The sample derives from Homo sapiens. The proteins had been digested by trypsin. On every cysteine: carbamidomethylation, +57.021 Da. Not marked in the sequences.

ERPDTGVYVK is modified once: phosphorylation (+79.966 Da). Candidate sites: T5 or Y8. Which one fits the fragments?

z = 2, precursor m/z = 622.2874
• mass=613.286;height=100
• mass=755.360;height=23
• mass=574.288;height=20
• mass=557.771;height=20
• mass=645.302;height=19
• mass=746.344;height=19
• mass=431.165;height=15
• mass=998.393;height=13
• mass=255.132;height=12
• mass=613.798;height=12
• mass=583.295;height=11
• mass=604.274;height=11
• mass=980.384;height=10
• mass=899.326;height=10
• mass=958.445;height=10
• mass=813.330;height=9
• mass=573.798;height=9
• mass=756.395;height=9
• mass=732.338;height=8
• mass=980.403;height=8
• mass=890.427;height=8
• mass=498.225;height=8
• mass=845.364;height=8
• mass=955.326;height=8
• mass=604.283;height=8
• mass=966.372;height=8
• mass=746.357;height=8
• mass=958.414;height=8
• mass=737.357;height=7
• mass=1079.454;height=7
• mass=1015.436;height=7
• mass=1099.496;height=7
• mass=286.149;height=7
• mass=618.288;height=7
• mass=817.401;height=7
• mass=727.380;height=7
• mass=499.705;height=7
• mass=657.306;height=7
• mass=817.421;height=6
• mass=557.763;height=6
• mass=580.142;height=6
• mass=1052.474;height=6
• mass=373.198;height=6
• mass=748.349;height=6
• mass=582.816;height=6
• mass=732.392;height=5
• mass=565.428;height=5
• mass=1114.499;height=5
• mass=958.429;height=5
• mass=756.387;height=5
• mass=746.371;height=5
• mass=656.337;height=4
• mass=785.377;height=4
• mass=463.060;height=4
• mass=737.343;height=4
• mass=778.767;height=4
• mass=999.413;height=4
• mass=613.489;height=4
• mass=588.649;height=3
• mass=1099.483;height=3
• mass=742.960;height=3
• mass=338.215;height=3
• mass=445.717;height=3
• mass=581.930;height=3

Site = Y8; peptide = ERPDTGVY[Phospho]VK. Looking at y(5) at 645.302 and b(7) at 755.360, the match is with Y8, not with T5.

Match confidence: 99%
Assigned peaks:
286.149 → b(2)
498.225 → b(4)
499.705 → b(8)^2
557.771 → y(9)^2
613.286 → p-18^2
645.302 → y(5)
737.357 → b(7)-18
746.344 → y(6)
755.360 → b(7)
958.429 → y(8)
980.384 → b(8)-18
998.393 → b(8)
1079.454 → b(9)-18